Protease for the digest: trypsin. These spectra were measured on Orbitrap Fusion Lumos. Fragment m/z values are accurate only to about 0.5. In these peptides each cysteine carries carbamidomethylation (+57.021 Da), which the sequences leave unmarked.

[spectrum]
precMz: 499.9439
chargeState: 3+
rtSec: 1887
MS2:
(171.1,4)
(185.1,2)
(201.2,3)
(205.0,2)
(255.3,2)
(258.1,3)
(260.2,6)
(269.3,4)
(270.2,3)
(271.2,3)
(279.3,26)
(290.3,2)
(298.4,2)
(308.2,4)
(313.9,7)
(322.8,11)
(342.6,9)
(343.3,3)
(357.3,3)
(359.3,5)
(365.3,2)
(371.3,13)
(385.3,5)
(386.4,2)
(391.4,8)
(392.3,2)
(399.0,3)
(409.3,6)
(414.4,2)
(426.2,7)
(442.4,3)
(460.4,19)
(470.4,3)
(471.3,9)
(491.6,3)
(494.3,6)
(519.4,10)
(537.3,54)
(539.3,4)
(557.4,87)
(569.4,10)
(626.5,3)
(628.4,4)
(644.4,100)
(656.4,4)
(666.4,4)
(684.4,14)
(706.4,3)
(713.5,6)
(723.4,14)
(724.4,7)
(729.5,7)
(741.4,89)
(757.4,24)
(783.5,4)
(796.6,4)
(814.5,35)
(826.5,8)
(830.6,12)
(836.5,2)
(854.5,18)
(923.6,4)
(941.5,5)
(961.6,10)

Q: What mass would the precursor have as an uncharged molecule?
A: Subtract 1.00728 from the m/z and multiply the result by 3: 1496.810 Da.

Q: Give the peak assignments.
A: 359.3 y3 +AIR | 460.4 y4 +T | 557.4 y5 +P | 279.3 y5^2 | 644.4 y6 +S | 322.8 y6^2 | 757.4 y7 +I | 814.5 y8 +G | 961.6 y9 +F | 308.2 b3 +HGI | 409.3 b4 +T | 537.3 b5 +Q | 684.4 b6 +F | 342.6 b6^2 | 741.4 b7 +G | 371.3 b7^2 | 854.5 b8 +I | 941.5 b9 +S | 471.3 b9^2 | 442.4 y4-H2O | 626.5 y6-H2O | 290.3 b3-H2O | 519.4 b5-H2O | 666.4 b6-H2O | 723.4 b7-H2O | 923.6 b9-H2O | 826.5 a8

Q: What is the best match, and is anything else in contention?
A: HGITQFGISPTAIR [99%]

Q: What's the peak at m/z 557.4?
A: It is y5 at m/z 557.4: the last 5 residues (PTAIR), charge 1+.

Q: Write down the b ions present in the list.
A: b3, b4, b5, b6, b7, b8 and b9.